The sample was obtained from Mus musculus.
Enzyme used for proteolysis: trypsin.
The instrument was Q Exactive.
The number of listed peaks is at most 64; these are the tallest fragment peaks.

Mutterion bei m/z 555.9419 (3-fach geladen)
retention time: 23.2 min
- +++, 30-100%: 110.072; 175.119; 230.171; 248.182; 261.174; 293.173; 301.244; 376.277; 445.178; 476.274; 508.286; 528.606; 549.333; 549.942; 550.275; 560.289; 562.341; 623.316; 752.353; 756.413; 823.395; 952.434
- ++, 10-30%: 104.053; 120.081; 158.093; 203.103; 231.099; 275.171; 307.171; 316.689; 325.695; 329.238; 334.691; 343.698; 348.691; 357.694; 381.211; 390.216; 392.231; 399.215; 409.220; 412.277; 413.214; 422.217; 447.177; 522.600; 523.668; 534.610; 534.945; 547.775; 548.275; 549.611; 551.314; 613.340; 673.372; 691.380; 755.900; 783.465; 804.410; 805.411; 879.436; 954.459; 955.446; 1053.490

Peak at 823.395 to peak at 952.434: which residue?
Difference 129.039, in line with glutamate (E) (residue mass 129.043).

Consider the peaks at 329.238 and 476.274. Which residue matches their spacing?
The separation is 147.036, consistent with methionine (M) with oxidation at residue mass 147.035.

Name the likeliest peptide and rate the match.
1. [+229.1629]-VM[+15.9949]HTEAEDVSFR	confident

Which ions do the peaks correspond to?
y1 = 175.119; y3 = 409.220; y4 = 508.286; y5 = 623.316; y6 = 752.353; y7 = 823.395; y8 = 952.434; y9 = 1053.490; b1 = 329.238; b2 = 476.274; b3 = 613.340; b3 2+ = 307.171; b4 2+ = 357.694; b5 2+ = 422.217; y1-NH3 = 158.093; b2-CH4SO = 412.277; b3-CH4SO = 549.333; b4-H2O 2+ = 348.691; b5-H2O 2+ = 413.214; a1 = 301.244; precursor-CH4SO 3+ = 534.610; precursor-H2O 3+ = 549.942; precursor-NH3 3+ = 550.275; internal TE-CO = 203.103; internal TE = 231.099; imm(M) = 104.053; imm(H) = 110.072; imm(F) = 120.081; intact tag = 230.171; precursor-CH4SO 3+ isotope = 534.945

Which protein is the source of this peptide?
Neurexin-3 (Nrxn3, Q6P9K9), residues 701 to 712 (shared; other genes: 1).

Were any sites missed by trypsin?
No missed sites.

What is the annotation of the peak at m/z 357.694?
m/z 357.694 represents b4 2+, namely the first 4 residues (VMHT), charge 2+.

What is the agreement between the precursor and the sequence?
The calculated m/z comes out at 555.9416, for an error of +0.5 ppm.